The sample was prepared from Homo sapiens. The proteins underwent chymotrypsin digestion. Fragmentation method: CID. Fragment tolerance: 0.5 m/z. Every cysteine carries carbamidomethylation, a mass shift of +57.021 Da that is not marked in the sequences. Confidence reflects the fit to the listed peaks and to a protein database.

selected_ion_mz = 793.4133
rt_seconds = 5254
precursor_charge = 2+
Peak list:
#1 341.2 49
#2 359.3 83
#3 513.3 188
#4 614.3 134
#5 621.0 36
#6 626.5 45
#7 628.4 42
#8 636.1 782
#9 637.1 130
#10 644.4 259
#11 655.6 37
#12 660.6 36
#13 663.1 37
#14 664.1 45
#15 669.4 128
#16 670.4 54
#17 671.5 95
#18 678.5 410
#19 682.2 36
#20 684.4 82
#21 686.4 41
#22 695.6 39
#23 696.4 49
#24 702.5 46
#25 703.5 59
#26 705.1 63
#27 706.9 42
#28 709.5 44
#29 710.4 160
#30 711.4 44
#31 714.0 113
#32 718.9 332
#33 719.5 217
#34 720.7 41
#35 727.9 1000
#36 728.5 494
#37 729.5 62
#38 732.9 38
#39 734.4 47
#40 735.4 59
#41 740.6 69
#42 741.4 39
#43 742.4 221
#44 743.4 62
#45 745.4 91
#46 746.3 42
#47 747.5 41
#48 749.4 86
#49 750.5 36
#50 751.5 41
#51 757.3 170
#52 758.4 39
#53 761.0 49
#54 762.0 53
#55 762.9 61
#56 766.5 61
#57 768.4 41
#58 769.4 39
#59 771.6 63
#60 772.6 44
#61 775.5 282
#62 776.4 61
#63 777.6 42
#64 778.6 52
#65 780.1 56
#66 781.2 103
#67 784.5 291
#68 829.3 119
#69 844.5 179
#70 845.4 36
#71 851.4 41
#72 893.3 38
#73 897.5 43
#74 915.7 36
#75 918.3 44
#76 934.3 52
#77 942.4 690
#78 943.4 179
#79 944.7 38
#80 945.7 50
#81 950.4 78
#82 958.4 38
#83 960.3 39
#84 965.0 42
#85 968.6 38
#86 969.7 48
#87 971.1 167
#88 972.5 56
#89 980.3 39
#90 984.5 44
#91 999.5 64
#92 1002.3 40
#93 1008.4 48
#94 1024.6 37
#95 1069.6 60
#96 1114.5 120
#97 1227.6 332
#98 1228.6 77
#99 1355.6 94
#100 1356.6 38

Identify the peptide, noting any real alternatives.
DVNREQSIGDIQVL, probability 0.99

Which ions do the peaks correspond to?
359.3 y3, 644.4 y6, 757.3 y7, 844.5 y8, 972.5 y9, 614.3 b5, 742.4 b6, 829.3 b7, 942.4 b8, 999.5 b9, 1114.5 b10, 1227.6 b11, 1355.6 b12, 678.5 b12(2+), 727.9 b13(2+), 341.2 y3-H2O, 718.9 b13-H2O(2+), 784.5 precursor-H2O(2+), 743.4 b6 iso1, 758.4 y7 iso1, 845.4 y8 iso1, 943.4 b8 iso1, 1228.6 b11 iso1, 1356.6 b12 iso1

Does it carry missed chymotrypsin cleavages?
None present.

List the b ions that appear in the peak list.
b5, b6, b7, b8, b9, b10, b11, b12 and b13.